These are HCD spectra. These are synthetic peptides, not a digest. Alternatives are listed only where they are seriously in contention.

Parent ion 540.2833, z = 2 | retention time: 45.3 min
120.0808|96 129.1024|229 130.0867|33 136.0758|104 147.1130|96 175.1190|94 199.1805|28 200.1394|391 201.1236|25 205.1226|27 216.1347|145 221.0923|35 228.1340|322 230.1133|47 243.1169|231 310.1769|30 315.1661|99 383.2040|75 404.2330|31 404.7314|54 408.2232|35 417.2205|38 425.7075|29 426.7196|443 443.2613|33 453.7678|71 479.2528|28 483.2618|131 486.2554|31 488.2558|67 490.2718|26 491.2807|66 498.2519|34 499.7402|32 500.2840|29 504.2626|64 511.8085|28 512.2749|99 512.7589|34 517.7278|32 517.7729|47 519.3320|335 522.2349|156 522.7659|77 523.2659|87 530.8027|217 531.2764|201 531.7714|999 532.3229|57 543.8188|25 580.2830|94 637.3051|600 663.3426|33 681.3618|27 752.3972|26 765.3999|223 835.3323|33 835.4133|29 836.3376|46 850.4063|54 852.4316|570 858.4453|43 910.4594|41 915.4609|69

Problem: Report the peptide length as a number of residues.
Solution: A total of 9 residues.

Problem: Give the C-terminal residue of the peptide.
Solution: Arginine (R)

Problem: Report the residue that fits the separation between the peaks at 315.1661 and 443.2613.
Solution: The difference is 128.0952, which corresponds to lysine (K), residue mass 128.0950.

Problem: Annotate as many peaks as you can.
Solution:
175.1190,y1 +R
417.2205,y3 +NQ
580.2830,y4 +Y
637.3051,y5 +G
765.3999,y6 +K
383.2040,y6^2
852.4316,y7 +S
426.7196,y7^2
483.2618,y8^2 +L
228.1340,b2 +NL
315.1661,b3 +S
443.2613,b4 +K
500.2840,b5 +G
663.3426,b6 +Y
835.4133,y7-17
200.1394,a2
531.2764,precursor-18^2
531.7714,precursor-17^2
201.1236,internal LS
216.1347,internal SK
221.0923,internal GY
136.0758,Imm-Y

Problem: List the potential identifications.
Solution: NLSKGYNQR [99%]

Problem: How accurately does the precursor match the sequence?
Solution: Error in ppm: +0.1 (calculated m/z 540.2833).

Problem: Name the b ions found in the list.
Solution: b2, b3, b4, b5 and b6.

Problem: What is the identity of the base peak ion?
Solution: m/z 531.7714, ion precursor-17^2, the whole peptide after loss of ammonia.